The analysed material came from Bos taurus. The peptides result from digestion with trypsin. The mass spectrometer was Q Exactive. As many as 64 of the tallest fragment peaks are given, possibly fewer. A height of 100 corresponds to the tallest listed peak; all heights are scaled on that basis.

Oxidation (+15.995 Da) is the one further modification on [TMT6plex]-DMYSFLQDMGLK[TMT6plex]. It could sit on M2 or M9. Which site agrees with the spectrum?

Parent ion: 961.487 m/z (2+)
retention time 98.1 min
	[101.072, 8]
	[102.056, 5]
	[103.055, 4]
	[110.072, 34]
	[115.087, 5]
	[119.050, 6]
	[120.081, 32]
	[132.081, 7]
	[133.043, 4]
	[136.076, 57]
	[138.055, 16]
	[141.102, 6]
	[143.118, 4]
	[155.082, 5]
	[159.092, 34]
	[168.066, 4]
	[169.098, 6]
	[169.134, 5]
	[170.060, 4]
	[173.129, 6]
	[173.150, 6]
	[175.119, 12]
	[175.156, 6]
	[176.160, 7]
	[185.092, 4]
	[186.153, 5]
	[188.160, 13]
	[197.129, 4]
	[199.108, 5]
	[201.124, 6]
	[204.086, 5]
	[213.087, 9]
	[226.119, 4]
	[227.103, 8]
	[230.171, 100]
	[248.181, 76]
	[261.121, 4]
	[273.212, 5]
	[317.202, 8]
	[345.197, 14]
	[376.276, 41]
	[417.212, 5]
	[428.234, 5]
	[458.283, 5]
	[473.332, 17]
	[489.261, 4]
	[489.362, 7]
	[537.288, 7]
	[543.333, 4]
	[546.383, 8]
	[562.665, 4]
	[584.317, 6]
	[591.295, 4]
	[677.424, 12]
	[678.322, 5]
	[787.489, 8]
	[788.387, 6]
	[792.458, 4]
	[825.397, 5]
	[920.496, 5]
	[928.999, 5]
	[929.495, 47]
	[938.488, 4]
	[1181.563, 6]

Result: site M2, [TMT6plex]-DM[Oxidation]YSFLQDMGLK[TMT6plex]. The observation of y4 at 677.424, y5 at 792.458 and y6 at 920.496 is consistent with M2 and inconsistent with M9.

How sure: 90%
Annotation: 230.171: intact tag, 136.076: imm(Y), 929.495: p-CH4SO 2+, 376.276: y1, 120.081: imm(F), 345.197: b1, 677.424: y4, 101.072: imm(Q), 317.202: a1, 546.383: y3, 489.362: y2, 1181.563: b8-CH4SO, 920.496: y6, 428.234: b2-CH4SO, 825.397: b5-CH4SO, 591.295: b3-CH4SO, 938.488: b6-CH4SO, 792.458: y5